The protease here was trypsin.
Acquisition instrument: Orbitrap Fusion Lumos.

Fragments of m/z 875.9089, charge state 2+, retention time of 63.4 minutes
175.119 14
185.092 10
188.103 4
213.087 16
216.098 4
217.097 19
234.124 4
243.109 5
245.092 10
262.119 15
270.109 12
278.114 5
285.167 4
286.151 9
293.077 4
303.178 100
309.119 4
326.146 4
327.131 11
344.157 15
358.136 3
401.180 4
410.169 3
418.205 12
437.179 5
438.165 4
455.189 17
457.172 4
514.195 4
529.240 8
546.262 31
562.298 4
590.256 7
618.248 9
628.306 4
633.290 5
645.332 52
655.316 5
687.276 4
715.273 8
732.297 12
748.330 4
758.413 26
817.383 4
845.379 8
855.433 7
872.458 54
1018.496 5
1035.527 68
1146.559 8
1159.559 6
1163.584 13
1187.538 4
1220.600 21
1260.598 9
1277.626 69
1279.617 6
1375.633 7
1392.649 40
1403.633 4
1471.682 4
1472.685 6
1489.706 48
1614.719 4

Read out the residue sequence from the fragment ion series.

The precursor at m/z 875.9089 with charge 2+ has a neutral mass of 1749.803 Da.

y ladder, read from the C-terminal end, beginning with water plus a proton (19.018):
y1 175.119: +156.101 = R
y2 303.178: +128.059 = Q
y3 418.205: +115.027 = D
y4 546.262: +128.057 = Q
y5 645.332: +99.070 = V
y6 758.413: +113.081 = L/I
y7 872.458: +114.045 = N
y8 1035.527: +163.069 = Y
y9 1163.584: +128.057 = Q
y10 1220.600: +57.016 = G
y11 1277.626: +57.026 = G
y12 1392.649: +115.023 = D
y13 1489.706: +97.057 = P
Mass difference, last y ion to MH+: 261.10 = a gap that may be F + N (this step gives no order)

Partial sequence: (261.10 Da)PDGGQYNLVQDQR. Read L as L or I.

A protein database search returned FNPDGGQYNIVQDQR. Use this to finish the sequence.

FN accounts for the 261.10 gap (calc. 261.111).
Calculated mass 1749.807 Da; observed 1749.803 Da.

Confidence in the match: secure, 99%
Labelled peaks:
175.119	y1 +R
303.178	y2 +Q
418.205	y3 +D
546.262	y4 +Q
645.332	y5 +V
758.413	y6 +I
872.458	y7 +N
1035.527	y8 +Y
1163.584	y9 +Q
1220.600	y10 +G
1277.626	y11 +G
1392.649	y12 +D
1489.706	y13 +P
262.119	b2 +FN
285.167	y2-H2O
286.151	y2-NH3
401.180	y3-NH3
529.240	y4-NH3
628.306	y5-NH3
855.433	y7-NH3
1018.496	y8-NH3
1146.559	y9-NH3
1260.598	y11-NH3
1375.633	y12-NH3
1471.682	y13-H2O
1472.685	y13-NH3
245.092	b2-NH3
457.172	b4-NH3
514.195	b5-NH3
1187.538	b11-H2O
234.124	a2
185.092	PD-CO internal
213.087	PD internal
243.109	GGQ internal
270.109	PDG internal
278.114	YN internal
327.131	NPD internal
358.136	DGGQ internal
455.189	PDGGQ internal
618.248	PDGGQY internal